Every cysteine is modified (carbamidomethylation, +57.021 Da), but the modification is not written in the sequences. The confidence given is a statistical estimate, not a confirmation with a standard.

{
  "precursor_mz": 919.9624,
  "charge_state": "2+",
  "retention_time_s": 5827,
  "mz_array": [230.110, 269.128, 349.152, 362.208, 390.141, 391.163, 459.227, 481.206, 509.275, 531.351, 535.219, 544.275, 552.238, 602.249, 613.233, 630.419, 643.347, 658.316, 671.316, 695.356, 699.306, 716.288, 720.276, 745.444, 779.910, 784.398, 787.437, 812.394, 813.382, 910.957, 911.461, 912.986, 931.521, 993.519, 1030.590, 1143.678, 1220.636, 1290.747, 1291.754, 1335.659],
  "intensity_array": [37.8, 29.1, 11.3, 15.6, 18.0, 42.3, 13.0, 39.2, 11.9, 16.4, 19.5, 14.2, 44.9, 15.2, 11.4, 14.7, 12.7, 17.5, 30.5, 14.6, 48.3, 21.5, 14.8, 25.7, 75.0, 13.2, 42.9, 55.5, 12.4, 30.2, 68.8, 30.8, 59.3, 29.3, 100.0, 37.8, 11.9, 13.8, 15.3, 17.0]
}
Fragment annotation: none
Peptide candidates: no peptide assigned

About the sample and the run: The specimen is from Adineta vaga. Sample details: material: whole animal soluble protein extract. Proteins were proteolysed with trypsin. Instrument used: timsTOF Pro.